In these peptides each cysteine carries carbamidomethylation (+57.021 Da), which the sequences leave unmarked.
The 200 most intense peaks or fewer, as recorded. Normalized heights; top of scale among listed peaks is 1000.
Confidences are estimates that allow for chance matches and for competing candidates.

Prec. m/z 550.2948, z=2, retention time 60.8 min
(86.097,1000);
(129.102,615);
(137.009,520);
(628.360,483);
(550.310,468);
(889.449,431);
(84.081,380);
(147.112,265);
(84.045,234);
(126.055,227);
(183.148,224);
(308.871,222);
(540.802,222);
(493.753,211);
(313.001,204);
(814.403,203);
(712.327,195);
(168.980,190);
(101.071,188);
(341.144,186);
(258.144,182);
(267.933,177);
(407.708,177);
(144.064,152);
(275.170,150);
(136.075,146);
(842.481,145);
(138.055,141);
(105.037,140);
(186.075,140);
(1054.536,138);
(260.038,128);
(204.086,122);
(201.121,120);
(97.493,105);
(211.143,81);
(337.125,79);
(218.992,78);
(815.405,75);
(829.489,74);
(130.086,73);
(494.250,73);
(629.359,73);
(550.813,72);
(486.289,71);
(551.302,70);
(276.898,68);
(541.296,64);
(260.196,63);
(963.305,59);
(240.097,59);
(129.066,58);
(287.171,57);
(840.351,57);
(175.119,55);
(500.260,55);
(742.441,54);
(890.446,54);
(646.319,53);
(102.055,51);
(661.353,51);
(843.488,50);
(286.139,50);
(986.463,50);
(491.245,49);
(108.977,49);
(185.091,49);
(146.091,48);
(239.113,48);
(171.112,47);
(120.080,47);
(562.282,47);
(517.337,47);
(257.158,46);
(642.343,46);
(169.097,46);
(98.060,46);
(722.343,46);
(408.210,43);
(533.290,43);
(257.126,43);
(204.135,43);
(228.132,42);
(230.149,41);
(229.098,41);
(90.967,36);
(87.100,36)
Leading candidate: IPPMVATDQK, 99%
Modified residues: none | Formula: C48H82N12O15S | Calculated monoisotopic mass: 1098.5743 Da | Precursor mass error: +0.7 ppm | Matched intensity: 38% | Bond coverage: 7 of 9 | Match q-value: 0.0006 | Measured neutral mass: 1098.575 Da | Order taken from the database: P3-M4, T7-D8
Assigned peaks:
| m/z | ion |
|---|---|
| 84.045 | imm Q-NH3 |
| 84.081 | imm K-NH3 |
| 86.097 | imm L/I |
| 87.100 | imm L/I isotope |
| 101.071 | imm Q |
| 129.102 | y1-H2O+ |
| 130.086 | y1-NH3+ |
| 147.112 | y1+ |
| 183.148 | a2+ |
| 211.143 | b2+ |
| 257.158 | y2-H2O+ |
| 258.144 | y2-NH3+ |
| 275.170 | y2+ |
| 491.245 | y4+ |
| 493.753 | y9++ |
| 494.250 | y9++ isotope |
| 541.296 | parent-H2O++ |
| 562.282 | y5+ |
| 661.353 | y6+ |
| 889.449 | y8+ |
| 890.446 | y8+ isotope |
Probable second peptide in the scan: LGDPACPEIK, charge 2, m/z 550.28; its peaks: b2+ 171.112, y2+ 260.196, b3+ 286.139, y4+ 486.289, y5+ 646.319, b8+ 840.351, y9+ 986.463

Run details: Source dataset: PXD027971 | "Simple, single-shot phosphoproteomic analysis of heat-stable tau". Organisms in this study: Macaca mulatta and Rattus norvegicus. Sample conditions: material: dorsolateral prefrontal cortex; time: 28.6 years of age; age group: aged; extract: heat-stable fraction, total lysate (unenriched). Peptides were produced with trypsin as the protease. Mass spectrometer: Q Exactive.